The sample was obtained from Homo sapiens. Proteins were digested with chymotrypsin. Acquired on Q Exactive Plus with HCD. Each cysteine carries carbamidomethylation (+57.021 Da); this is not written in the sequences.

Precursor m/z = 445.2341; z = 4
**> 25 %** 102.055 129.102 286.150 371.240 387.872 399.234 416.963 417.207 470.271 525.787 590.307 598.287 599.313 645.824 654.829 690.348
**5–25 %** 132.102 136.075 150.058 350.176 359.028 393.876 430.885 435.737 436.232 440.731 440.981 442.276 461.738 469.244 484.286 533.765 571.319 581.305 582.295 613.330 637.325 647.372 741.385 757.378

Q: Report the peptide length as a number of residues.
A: Peptide length = 14 residues.

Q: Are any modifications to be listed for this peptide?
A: Modifications to report: none.

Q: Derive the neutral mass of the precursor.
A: 1776.907 Da, calculated as (m/z − 1.00728) × 4.

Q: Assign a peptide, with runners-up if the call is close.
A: RELAEEKREGYERL, confident, 99%

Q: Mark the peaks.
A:
- immonium E, 102.055
- y1, 132.102
- immonium Y, 136.075
- b2, 286.150
- a3, 371.240
- y9^3+, 393.876
- b3, 399.234
- precursor-H2O^4+, 440.731
- precursor-NH3^4+, 440.981
- a4, 442.276
- y7^2+, 461.738
- b4, 470.271
- y8^2+, 525.787
- a5, 571.319
- b5-H2O, 581.305
- y9^2+, 590.307
- b5, 599.313
- y5, 637.325
- y10-H2O^2+, 645.824
- y10^2+, 654.829
- y11^2+, 690.348

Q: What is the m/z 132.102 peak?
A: The peak at m/z 132.102 comes from y1, that is, the last residue (L), charge 1+.

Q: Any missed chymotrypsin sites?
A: The chain stayed uncut after L3 and Y11, which makes 2.

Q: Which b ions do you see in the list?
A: b2, b3, b4 and b5.

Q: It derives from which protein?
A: Ferritin light chain (FTL, P02792), residues 53 to 66.